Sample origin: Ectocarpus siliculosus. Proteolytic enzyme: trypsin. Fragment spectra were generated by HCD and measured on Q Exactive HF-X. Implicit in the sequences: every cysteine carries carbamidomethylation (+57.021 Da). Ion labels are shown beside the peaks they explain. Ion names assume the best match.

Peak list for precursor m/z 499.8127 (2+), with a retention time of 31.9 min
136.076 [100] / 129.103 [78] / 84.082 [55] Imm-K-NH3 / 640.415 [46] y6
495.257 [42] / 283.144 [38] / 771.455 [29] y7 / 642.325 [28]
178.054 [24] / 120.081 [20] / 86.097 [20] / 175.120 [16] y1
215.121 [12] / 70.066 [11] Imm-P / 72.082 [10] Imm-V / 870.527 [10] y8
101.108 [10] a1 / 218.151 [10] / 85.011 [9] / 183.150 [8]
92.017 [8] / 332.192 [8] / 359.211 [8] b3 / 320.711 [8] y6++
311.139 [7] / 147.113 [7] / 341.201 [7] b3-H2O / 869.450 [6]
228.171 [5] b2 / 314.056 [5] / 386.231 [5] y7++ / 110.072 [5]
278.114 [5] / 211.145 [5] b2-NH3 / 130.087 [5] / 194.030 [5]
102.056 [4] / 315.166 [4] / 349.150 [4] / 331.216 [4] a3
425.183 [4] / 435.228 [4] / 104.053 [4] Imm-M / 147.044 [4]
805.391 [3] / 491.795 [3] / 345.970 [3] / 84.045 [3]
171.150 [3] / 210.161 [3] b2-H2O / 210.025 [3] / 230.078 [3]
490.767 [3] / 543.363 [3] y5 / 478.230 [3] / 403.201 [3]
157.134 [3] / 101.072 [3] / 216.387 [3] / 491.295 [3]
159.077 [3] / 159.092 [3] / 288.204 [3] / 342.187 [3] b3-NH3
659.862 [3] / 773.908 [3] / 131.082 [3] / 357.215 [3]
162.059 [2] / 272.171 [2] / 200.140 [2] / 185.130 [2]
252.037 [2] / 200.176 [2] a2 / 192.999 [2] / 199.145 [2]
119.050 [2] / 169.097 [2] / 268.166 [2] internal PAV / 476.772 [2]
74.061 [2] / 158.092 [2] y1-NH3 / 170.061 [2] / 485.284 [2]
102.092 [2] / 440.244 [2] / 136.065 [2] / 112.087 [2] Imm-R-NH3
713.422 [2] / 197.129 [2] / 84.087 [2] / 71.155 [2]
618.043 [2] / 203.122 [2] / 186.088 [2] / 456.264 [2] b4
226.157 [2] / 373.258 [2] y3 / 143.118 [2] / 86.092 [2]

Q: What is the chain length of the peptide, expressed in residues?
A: 9 amino acid residues.

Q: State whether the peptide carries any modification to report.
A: The answer is no.

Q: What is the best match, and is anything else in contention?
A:
1. KVMPAVVVR | high

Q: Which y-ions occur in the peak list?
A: y1, y3, y5, y6, y7 and y8.

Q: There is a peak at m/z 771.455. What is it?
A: The peak at m/z 771.455 belongs to y7, i.e. the last 7 residues (MPAVVVR), charge 1+.